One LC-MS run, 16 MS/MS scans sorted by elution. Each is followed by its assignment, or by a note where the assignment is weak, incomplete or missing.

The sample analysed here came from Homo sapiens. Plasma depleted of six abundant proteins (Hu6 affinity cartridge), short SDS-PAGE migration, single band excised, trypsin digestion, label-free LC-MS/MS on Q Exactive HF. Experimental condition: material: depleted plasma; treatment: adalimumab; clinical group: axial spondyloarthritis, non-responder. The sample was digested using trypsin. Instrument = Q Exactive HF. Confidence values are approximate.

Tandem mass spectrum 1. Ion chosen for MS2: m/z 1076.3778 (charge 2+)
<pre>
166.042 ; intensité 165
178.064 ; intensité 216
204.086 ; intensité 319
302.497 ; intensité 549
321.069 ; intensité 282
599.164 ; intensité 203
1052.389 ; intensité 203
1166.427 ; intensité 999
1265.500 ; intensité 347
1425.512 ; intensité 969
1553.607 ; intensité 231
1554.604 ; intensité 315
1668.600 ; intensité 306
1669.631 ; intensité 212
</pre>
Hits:
#1 C(+57.02)C(+57.02)YDGAC(+57.02)VNNDETC(+57.02)EQ(+0.98)R (55%)
#2 C(+57.02)C(+57.02)YDGAC(+57.02)VNN(+0.98)DETC(+57.02)EQR (30%)
Protein: Complement C5 (C5, P01031)
Interpreted peaks (first sequence): 321.07 [b2]; 599.16 [b4]; 1052.39 [y8]; 1166.43 [y9]; 1265.50 [y10]; 1425.51 [y11]; 1553.61 [y13]; 1554.60 [y13 M+1]; 1668.60 [y14]

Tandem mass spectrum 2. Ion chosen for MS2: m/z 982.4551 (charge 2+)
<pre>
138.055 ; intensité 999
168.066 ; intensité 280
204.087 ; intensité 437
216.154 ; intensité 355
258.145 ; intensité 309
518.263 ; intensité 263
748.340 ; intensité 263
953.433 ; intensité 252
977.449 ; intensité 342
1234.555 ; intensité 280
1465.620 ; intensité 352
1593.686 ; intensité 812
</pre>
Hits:
#1 LGSLGAAC(+57.02)EQTQTEGAKADG (90%)
Mods: carbamidomethylation on C8
Matched intensity: 53%
Cleavages seen: 7 of 19
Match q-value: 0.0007
Protein: Complement component C8 alpha chain (C8A, P07357)
Order taken from the database: L1-S3, G5-A6, A7-C8, E9-Q10, T11-Q12, T13-E14, G15-G20
Interpreted peaks: 258.15 [b3]; 518.26 [y6]; 748.34 [y8]; 977.45 [y10]; 1234.56 [y12]; 1465.62 [y14]; 1593.69 [y16]

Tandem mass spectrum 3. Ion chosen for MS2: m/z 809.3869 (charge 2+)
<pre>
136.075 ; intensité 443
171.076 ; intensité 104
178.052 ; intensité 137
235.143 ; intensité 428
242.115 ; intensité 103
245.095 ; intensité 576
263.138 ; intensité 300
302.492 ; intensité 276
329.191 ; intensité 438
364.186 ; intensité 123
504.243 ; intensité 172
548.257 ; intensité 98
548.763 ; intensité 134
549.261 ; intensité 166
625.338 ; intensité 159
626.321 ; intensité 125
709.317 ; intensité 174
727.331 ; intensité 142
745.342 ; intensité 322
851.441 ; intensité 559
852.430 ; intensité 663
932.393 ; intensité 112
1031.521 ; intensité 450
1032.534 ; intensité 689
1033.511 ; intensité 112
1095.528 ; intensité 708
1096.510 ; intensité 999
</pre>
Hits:
#1 YVTSAPM(+15.99)PEPQAPGR with an M+1 precursor (60%)
#2 YVTSAPM(+15.99)PEPQ(+0.98)APGR (15%)
Interpreted peaks (first sequence): 136.08 [immonium Y]; 235.14 [a2]; 263.14 [b2]; 329.19 [y3]; 364.19 [b3]; 504.24 [b5-H2O]; 548.26 [y10++]; 548.76 [y10++ M+1]; 549.26 [y10++ M+2]; 625.34 [y6]; 851.44 [y8]; 1031.52 [y10-CH4SO]; 1095.53 [y10]

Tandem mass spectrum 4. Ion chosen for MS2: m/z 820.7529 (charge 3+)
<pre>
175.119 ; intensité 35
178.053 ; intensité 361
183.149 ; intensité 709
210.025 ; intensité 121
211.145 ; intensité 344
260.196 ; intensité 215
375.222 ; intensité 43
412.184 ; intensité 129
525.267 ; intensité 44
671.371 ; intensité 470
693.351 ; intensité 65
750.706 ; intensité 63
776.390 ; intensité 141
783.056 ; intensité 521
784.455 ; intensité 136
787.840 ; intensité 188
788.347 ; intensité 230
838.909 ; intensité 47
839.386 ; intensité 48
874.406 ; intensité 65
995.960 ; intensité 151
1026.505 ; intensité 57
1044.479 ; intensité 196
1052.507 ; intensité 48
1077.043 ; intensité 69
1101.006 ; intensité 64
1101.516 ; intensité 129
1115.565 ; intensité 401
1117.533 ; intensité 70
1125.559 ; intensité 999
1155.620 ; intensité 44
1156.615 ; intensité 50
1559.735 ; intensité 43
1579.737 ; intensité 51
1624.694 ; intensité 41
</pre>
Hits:
#1 LPPTTTC(+57.02)QQQKEELLPAQDIK + a sodium ion in place of a proton (+21.982 Da) (site open) (40%)
Interpreted peaks: 183.15 [a2]; 211.15 [b2]; 260.20 [y2]; 375.22 [y3]; 412.18 [int PAQD]; 525.27 [int PAQDI]; 671.37 [y6]; 750.71 [y19+++]; 783.06 [y20+++]; 784.46 [y7]; 838.91 [b14++]; 1026.51 [y17++]; 1077.04 [y18++]; 1125.56 [y19++]

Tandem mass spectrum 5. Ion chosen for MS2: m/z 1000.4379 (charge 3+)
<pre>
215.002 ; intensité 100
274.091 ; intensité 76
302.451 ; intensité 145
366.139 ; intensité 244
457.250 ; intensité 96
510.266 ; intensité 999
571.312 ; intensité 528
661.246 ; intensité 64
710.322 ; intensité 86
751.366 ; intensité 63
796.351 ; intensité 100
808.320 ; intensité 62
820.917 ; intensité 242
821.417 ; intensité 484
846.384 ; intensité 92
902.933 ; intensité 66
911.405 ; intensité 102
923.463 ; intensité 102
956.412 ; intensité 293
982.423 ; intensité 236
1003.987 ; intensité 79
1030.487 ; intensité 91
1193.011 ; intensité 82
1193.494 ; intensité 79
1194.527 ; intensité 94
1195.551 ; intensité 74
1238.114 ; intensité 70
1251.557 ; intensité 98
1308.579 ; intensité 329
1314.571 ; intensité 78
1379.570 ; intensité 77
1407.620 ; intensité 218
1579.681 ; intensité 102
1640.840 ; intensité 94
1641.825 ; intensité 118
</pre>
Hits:
#1 AGLEKN(+0.98)YC(+57.02)RN(+0.98)PDGDVGGPWC(+57.02)YTTNPR (35%)
#2 AGLEKNYC(+57.02)RN(+0.98)PDGDVGGPWC(+57.02)YTTNPR with an M+1 precursor (35%)
#3 AGLEKN(+0.98)YC(+57.02)RNPDGDVGGPWC(+57.02)YTTNPR with an M+1 precursor (15%)
Protein: Plasminogen (PLG, P00747)
Interpreted peaks (first sequence): 751.37 [y6]; 846.38 [b15++]; 911.41 [y7]; 1193.49 [y20++]; 1194.53 [y9]; 1251.56 [y10]; 1308.58 [y11]; 1379.57 [y23++]; 1407.62 [y12]; 1579.68 [y14]

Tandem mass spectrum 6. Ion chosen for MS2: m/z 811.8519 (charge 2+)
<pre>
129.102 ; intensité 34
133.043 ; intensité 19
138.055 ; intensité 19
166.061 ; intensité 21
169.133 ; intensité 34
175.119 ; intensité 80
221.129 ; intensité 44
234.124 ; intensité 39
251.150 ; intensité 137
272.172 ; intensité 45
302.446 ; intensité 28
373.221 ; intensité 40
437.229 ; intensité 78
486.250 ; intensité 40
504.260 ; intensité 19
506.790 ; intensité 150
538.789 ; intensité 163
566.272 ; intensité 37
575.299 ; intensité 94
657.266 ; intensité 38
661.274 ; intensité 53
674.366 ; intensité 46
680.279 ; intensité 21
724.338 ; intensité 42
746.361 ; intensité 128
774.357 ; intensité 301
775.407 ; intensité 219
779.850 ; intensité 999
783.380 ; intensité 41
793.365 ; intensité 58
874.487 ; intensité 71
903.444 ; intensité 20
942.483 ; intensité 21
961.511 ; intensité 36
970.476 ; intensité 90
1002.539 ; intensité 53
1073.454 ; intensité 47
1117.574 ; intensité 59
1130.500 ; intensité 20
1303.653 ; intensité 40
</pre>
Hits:
#1 C(+57.02)C(+57.02)Q(-17.03)DGVTRLPM(+15.99)MR (20%)
#2 C(+57.02)C(+57.02)Q(-17.03)DGVTRLPMM(+15.99)R (15%)
Interpreted peaks (first sequence): 133.04 [a1]; 175.12 [y1]; 486.25 [y4-CH4SO]; 506.79 [y9-CH4SO++]; 538.79 [y9++]; 779.85 [prec-CH4SO++]; 903.44 [y7-NH3]; 1002.54 [y8-NH3]; 1073.45 [b9]

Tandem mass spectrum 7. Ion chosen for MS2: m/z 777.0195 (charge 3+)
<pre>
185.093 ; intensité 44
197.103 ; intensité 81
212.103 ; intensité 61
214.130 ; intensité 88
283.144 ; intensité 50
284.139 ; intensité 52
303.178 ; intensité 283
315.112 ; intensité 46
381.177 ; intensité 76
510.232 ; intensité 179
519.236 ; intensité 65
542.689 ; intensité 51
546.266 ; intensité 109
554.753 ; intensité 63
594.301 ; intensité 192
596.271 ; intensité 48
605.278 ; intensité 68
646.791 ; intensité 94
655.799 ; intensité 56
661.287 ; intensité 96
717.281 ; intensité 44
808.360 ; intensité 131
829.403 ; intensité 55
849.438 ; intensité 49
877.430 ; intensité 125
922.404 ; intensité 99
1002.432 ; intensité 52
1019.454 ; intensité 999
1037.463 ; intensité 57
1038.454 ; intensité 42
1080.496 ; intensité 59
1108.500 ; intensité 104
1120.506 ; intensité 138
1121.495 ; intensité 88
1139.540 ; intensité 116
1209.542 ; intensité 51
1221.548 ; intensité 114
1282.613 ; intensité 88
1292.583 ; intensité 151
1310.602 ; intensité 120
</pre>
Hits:
#1 GRPGPQ(+0.98)PWC(+57.02)ATTPNFDQDQR (90%)
Mods: deamidation on Q6 and carbamidomethylation on C9
Matched intensity: 86%
Cleavages seen: 12 of 19
Protein: Coagulation factor XII (F12, P00748)
Order taken from the database: G1-R2, P3-Q6, P7-W8, Q17-D18, Q19-R20
Interpreted peaks: 197.10 [b2-NH3]; 212.10 [int PN]; 214.13 [b2]; 284.14 [int PW]; 303.18 [y2]; 381.18 [int PGPQ(+0.98)]; 510.23 [y8++]; 519.24 [b9++]; 546.27 [y4]; 554.75 [b10++]; 594.30 [b6]; 596.27 [b11-H2O++]; 605.28 [b11++]; 646.79 [y11++]; 655.80 [b12++]; 661.29 [y5]; 717.28 [int PNFDQD]; 808.36 [y6]; 849.44 [a8]; 877.43 [b8]; 922.40 [y7]; 1002.43 [y8-NH3]; 1019.45 [y8]; 1037.46 [b9]; 1108.50 [b10]; 1120.51 [y9]; 1209.54 [b11]; 1221.55 [y10]; 1292.58 [y11]; 1310.60 [b12]

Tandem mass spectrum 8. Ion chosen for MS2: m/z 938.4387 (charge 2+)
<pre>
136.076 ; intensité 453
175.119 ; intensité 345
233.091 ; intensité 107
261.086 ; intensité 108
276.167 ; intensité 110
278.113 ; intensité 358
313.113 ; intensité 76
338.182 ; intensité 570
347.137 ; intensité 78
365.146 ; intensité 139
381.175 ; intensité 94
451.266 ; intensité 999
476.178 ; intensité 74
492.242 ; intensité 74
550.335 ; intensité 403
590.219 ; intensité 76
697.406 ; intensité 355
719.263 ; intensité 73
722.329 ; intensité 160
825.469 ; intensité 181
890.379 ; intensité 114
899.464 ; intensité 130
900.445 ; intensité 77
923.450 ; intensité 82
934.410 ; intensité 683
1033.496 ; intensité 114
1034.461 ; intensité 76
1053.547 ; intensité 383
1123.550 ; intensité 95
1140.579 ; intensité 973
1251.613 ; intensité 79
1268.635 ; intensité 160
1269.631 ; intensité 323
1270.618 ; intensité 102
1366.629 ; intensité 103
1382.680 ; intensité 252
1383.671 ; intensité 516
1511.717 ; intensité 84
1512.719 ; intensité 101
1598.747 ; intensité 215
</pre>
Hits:
#1 YNSQ(+0.98)NQSNNQFVLYR (60%)
#2 YNSQNQ(+0.98)SNNQFVLYR (25%)
#3 YNSQN(+0.98)QSNNQFVLYR (10%)
Protein: Kininogen-1 (KNG1, P01042)
Interpreted peaks (first sequence): 136.08 [immonium Y]; 175.12 [y1]; 261.09 [b2-NH3]; 278.11 [b2]; 338.18 [y2]; 347.14 [b3-H2O]; 365.15 [b3]; 451.27 [y3]; 476.18 [b4-H2O]; 550.34 [y4]; 590.22 [b5-H2O]; 697.41 [y5]; 719.26 [b6-NH3]; 1053.55 [y8]; 1123.55 [y9-NH3]; 1140.58 [y9]; 1251.61 [y10-NH3]; 1268.64 [y10]; 1382.68 [y11]; 1511.72 [y12]; 1512.72 [y12 M+1]; 1598.75 [y13]

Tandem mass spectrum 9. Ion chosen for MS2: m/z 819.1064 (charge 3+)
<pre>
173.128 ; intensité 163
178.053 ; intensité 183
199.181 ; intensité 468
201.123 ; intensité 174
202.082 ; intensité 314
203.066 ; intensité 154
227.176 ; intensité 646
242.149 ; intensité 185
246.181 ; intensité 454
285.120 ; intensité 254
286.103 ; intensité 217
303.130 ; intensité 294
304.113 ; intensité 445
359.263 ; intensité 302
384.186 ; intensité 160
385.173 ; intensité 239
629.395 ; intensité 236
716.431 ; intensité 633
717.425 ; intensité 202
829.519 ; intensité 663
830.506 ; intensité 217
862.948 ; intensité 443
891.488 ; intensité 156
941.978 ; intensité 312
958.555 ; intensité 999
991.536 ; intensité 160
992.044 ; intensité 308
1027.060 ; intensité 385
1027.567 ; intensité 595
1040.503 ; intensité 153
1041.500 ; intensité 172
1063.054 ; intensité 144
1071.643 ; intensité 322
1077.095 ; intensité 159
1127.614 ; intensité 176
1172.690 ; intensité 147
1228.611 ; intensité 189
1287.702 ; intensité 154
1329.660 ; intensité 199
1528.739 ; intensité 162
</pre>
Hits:
#1 SNTVASLHTEKN(+0.98)TLELSNGVIVK (90%)
Mods: deamidation on N12
Matched intensity: 61%
Cleavages seen: 14 of 22
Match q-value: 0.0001
Protein: Apolipoprotein B-100 (APOB, P04114)
Order taken from the database: S1-N2, S6-E10, N18-V20, V22-K23
Interpreted peaks: 173.13 [int TV-CO]; 201.12 [int TV]; 202.08 [b2]; 246.18 [y2]; 285.12 [b3-H2O]; 286.10 [b3-NH3]; 303.13 [b3]; 359.26 [y3]; 384.19 [b4-H2O]; 385.17 [b4-NH3]; 629.40 [y6]; 716.43 [y7]; 829.52 [y8]; 958.56 [y9]; 992.04 [y18++]; 1027.57 [y19++]; 1040.50 [b10]; 1041.50 [b10 M+1]; 1071.64 [y10]; 1077.10 [y20++]; 1127.61 [y21++]; 1172.69 [y11]; 1287.70 [y12]

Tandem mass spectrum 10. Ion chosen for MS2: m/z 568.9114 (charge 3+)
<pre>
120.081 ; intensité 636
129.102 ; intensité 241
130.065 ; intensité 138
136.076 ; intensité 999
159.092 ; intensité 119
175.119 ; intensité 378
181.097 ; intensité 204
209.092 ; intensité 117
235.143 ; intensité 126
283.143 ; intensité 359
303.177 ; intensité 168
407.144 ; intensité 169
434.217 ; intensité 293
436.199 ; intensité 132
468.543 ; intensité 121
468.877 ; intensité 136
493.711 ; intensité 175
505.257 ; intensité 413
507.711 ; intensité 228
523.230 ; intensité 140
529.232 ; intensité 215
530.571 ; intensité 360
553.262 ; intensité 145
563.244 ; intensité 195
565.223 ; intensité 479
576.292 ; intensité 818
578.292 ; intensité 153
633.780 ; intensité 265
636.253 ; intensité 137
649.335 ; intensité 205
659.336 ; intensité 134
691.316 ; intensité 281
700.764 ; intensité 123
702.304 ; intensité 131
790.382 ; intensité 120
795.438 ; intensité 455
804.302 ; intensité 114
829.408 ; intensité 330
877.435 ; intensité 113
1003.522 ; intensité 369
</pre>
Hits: unknown

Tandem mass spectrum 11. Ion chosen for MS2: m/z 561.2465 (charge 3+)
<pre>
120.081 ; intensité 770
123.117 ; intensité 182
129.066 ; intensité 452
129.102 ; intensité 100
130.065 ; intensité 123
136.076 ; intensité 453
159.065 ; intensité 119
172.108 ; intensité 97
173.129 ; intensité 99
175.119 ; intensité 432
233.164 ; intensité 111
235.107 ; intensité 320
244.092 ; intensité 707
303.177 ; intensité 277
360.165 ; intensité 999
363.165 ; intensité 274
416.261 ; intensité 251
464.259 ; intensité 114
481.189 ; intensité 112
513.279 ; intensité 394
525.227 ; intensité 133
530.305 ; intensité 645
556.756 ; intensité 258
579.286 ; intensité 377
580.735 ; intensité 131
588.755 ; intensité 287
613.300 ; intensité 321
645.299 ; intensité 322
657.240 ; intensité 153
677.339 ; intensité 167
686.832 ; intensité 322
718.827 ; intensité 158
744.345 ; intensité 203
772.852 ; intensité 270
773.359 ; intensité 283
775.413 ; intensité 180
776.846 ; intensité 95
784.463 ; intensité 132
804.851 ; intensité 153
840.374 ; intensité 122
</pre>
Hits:
#1 AGDFLEANYM(+15.99)NLQR with an aluminium ion in place of three protons (+23.958 Da); the site is not settled (90%)
Protein: Complement C3 (C3, P01024)
Interpreted peaks: 120.08 [immonium F]; 129.07 [b2]; 136.08 [immonium Y]; 175.12 [y1]; 244.09 [b3]; 303.18 [y2]; 416.26 [y3]; 513.28 [y4-NH3]; 530.31 [y4]; 580.74 [y9-H2O++]; 657.24 [b6]; 677.34 [y5]

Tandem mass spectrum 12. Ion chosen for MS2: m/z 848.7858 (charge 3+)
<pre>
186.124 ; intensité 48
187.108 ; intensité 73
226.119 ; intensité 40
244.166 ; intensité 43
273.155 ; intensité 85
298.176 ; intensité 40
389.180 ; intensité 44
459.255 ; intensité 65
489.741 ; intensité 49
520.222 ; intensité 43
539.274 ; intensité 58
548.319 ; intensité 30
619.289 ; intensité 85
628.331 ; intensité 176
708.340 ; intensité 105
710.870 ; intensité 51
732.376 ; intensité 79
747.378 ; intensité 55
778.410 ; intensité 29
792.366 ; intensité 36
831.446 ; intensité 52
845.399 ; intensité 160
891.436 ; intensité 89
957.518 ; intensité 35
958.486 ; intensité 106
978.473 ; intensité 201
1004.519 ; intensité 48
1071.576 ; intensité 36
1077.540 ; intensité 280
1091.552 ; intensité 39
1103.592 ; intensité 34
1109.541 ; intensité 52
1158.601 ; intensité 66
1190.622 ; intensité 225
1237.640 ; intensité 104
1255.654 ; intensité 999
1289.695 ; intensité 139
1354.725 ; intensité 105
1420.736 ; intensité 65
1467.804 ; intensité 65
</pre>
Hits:
#1 SESLEIPISVVLPQRGTAEPFPR, carrying a sodium ion in place of a proton (+21.982 Da) at an undetermined site (40%)
Interpreted peaks: 187.11 [int SV]; 226.12 [int PQ]; 298.18 [int PIS]; 628.33 [y11++]; 891.44 [b8]; 978.47 [b9]; 1077.54 [b10]; 1158.60 [y10]; 1237.64 [y11-H2O]; 1255.65 [y11]; 1289.70 [b12]; 1467.80 [y13]

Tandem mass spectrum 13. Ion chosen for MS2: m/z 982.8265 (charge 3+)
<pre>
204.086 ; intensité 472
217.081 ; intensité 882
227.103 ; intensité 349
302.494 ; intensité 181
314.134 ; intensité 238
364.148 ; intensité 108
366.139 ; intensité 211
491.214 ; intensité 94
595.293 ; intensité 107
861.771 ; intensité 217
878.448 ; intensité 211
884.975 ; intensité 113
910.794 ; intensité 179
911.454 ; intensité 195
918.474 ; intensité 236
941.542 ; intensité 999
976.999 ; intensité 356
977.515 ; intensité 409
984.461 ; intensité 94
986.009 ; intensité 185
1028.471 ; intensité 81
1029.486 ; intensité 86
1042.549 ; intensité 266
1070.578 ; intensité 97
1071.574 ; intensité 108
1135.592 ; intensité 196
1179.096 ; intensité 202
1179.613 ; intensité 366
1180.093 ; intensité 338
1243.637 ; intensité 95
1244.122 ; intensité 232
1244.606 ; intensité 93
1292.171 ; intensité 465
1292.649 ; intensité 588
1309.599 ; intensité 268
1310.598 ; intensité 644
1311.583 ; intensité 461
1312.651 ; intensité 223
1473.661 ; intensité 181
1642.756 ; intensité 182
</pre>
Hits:
#1 SEFPESWLW(+15.99)NVEDLKEPPKNGISTK (40%)
Interpreted peaks: 217.08 [b2]; 314.13 [int PES]; 364.15 [b3]; 861.77 [y22+++]; 884.98 [y16++]; 910.79 [y23+++]; 941.54 [y9]; 977.00 [y17-H2O++]; 977.52 [y17-NH3++]; 986.01 [y17++]; 1042.55 [y18++]; 1070.58 [y10]; 1071.57 [y10 M+1]; 1135.59 [y19++]; 1179.10 [y20++]; 1243.64 [y21++]; 1292.17 [y22++]

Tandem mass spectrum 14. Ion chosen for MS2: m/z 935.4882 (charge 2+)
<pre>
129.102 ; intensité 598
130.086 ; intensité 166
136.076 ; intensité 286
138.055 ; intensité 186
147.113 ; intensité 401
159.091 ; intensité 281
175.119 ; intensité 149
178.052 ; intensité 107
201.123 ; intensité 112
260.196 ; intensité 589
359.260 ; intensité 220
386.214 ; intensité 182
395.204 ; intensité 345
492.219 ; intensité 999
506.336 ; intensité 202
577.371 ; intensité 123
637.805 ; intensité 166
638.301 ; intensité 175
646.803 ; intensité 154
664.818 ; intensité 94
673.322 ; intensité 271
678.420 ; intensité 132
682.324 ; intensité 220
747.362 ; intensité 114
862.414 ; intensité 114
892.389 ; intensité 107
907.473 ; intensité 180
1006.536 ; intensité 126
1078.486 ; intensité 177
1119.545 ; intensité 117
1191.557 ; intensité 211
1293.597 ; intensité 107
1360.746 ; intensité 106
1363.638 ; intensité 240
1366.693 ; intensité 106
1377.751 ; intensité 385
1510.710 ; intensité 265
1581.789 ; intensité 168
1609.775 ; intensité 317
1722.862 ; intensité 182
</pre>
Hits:
#1 YGRN(+0.98)QGNTWLTAFVLK with an M+1 precursor (85%)
Mods: deamidation on N4
Matched intensity: 75%
Cleavages seen: 8 of 15
Order taken from the database: Y1-N4, Q5-T8, W9-L10
Interpreted peaks: 129.10 [y1-H2O]; 130.09 [y1-NH3]; 136.08 [immonium Y]; 147.11 [y1]; 159.09 [immonium W]; 260.20 [y2]; 359.26 [y3]; 492.22 [b4]; 506.34 [y4]; 577.37 [y5]; 637.81 [b11-H2O++]; 638.30 [b11-H2O++ M+1]; 646.80 [b11++]; 673.32 [b12-H2O++]; 678.42 [y6]; 682.32 [b12++]; 892.39 [b8]; 1191.56 [b10]; 1363.64 [b12]; 1377.75 [y12]; 1510.71 [b13]; 1581.79 [a14]; 1609.78 [b14]; 1722.86 [b15]

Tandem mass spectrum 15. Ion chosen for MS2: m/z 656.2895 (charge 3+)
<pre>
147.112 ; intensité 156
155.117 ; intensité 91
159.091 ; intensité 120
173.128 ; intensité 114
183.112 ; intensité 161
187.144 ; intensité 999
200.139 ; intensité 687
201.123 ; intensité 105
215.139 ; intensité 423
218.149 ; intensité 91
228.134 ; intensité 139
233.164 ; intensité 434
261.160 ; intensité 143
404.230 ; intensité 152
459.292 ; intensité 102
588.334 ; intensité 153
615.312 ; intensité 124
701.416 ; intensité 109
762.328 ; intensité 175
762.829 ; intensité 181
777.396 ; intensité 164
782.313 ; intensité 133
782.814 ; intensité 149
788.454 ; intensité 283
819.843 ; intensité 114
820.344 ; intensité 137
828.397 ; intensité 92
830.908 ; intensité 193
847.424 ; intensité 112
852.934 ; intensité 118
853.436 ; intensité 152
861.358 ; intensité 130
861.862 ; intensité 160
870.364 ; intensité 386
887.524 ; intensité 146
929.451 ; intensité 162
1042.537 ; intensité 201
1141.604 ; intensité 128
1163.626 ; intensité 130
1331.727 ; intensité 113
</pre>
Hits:
#1 NLTDFAEQYSIQDWAK + a calcium ion in place of two protons (+37.947 Da) (site open) (40%)
Interpreted peaks: 147.11 [y1]; 159.09 [immonium W]; 200.14 [a2]; 201.12 [y2-NH3]; 218.15 [y2]; 228.13 [b2]; 404.23 [y3]; 762.33 [y12++]; 762.83 [y12++ M+1]; 819.84 [y13++]; 820.34 [y13++ M+1]; 847.42 [y7]; 861.36 [y14-H2O++]; 861.86 [y14-NH3++]; 870.36 [y14++]

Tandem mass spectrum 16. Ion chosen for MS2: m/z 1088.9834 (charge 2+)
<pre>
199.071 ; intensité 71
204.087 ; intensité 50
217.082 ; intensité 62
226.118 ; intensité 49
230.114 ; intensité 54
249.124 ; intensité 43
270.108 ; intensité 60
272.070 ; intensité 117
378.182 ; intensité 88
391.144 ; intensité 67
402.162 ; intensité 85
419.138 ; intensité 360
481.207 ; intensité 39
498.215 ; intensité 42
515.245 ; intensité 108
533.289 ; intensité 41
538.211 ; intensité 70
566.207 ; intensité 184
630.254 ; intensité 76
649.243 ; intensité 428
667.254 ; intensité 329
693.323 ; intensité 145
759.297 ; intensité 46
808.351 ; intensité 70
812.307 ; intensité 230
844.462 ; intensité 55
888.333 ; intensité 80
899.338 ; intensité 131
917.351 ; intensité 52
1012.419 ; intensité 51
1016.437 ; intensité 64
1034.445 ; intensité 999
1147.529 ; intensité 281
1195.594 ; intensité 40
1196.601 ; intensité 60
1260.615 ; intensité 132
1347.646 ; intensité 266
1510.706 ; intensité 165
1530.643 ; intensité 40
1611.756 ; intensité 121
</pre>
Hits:
#1 C(+57.02)Q(-17.03)FFTYSLLPEDC(+57.02)KEEK (75%)
Interpreted peaks: 249.12 [int FT]; 272.07 [b2]; 391.14 [a3]; 419.14 [b3]; 533.29 [y4]; 538.21 [a4]; 566.21 [b4]; 630.25 [int PEDC(+57.02)K]; 649.24 [b5-H2O]; 667.25 [b5]; 693.32 [y5]; 759.30 [int PEDC(+57.02)KE]; 808.35 [y6]; 812.31 [b6-H2O]; 899.34 [b7-H2O]; 917.35 [b7]; 1012.42 [b8-H2O]; 1016.44 [y8-H2O]; 1034.45 [y8]; 1147.53 [y9]; 1260.62 [y10]; 1347.65 [y11]; 1510.71 [y12]; 1611.76 [y13]